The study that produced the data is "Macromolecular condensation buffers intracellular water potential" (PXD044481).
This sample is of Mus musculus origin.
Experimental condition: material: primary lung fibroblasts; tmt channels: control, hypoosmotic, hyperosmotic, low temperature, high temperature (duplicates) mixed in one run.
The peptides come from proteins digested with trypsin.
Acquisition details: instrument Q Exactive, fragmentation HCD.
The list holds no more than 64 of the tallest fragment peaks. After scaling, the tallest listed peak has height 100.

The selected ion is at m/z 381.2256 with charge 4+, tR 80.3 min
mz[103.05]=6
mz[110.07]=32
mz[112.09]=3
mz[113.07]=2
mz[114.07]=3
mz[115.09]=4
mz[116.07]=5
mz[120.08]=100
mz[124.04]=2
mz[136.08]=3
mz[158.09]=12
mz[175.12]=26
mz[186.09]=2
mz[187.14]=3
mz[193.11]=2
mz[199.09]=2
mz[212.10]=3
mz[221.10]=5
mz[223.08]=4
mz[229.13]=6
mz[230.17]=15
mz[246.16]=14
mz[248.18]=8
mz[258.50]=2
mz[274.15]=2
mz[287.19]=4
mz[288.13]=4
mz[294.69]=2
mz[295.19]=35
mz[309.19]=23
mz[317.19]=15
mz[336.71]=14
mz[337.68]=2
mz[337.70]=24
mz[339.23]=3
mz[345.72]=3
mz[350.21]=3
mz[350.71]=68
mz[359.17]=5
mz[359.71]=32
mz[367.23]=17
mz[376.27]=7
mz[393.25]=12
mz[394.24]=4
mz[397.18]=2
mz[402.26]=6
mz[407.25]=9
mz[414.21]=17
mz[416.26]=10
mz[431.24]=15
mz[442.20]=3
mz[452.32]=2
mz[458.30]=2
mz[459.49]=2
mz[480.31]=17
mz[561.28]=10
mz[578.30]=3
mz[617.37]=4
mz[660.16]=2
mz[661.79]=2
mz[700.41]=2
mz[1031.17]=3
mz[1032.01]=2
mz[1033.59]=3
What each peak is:
| m/z | ion |
|---|---|
| 175.12 | y1 |
| 246.16 | y2 |
| 317.19 | y3 |
| 431.24 | y4 |
| 578.30 | y5 |
| 367.23 | b1 |
| 480.31 | b2 |
| 617.37 | b3 |
| 309.19 | b3++ |
| 359.71 | b4++ |
| 416.26 | b5++ |
| 158.09 | y1-NH3 |
| 229.13 | y2-NH3 |
| 414.21 | y4-NH3 |
| 561.28 | y5-NH3 |
| 700.41 | b4-H2O |
| 350.71 | b4-H2O++ |
| 407.25 | b5-H2O++ |
| 339.23 | a1 |
| 452.32 | a2 |
| 186.09 | int. NA |
| 110.07 | immonium H |
| 112.09 | immonium R-NH3 |
| 120.08 | immonium F |
| 230.17 | whole tag |
Best hit: (+229.16)-HLHTLIFNAAR
How sure: very high
Modifications: a TMT 6/10/11-plex tag on the N-terminus
Formula: C67[13C]4H113N20[15N]O16
Precursor error: -3.0 ppm
Matched intensity: 69%
Bond coverage: 10 of 10
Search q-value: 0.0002
Neutral mass: 1520.873 Da